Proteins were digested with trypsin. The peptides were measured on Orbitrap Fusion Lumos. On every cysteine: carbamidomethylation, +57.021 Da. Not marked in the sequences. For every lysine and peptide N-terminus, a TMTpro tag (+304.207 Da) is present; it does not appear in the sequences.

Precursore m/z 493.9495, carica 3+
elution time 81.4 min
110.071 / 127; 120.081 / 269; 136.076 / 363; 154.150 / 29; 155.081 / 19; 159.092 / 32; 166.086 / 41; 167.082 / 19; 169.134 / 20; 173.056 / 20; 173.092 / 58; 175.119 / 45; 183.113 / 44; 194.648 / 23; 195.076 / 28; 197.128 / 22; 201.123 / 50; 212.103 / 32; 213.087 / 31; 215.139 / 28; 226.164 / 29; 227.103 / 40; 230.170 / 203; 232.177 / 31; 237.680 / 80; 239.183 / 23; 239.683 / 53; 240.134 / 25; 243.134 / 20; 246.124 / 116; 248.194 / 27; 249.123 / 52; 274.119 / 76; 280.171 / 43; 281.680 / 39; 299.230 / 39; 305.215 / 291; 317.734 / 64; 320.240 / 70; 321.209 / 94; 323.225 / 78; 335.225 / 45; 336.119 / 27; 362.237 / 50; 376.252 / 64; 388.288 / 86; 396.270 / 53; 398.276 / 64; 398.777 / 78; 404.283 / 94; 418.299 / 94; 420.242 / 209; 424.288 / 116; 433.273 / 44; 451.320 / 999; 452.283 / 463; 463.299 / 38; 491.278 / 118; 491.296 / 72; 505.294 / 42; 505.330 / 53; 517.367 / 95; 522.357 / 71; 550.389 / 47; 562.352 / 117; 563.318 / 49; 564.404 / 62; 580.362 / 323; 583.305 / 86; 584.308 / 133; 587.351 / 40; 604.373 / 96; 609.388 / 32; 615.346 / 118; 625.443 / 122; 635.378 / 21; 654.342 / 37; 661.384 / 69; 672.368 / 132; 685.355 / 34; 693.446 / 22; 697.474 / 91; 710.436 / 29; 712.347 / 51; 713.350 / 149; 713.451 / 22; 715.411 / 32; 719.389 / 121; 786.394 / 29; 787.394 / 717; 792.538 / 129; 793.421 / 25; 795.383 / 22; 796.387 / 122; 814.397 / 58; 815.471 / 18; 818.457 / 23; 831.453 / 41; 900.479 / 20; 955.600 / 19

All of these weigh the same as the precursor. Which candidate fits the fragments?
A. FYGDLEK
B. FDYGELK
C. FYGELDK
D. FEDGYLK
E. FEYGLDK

A
Matches among the b and y ions: 9 for A, 6 for B, 5 for C, 4 for D and 3 for E.

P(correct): 0.95
Peak identities: [(120.081, "imm. F"), (136.076, "imm. Y"), (173.056, "internal GD"), (215.139, "internal LE-28"), (226.164, "y1(2+)"), (243.134, "internal LE"), (281.680, "y2-18(2+)"), (305.215, "whole tag"), (336.119, "internal YGD"), (424.288, "a1"), (451.320, "y1"), (452.283, "b1"), (562.352, "y2-18"), (580.362, "y2"), (587.351, "a2"), (615.346, "b2"), (672.368, "b3"), (693.446, "y3"), (787.394, "b4"), (900.479, "b5")]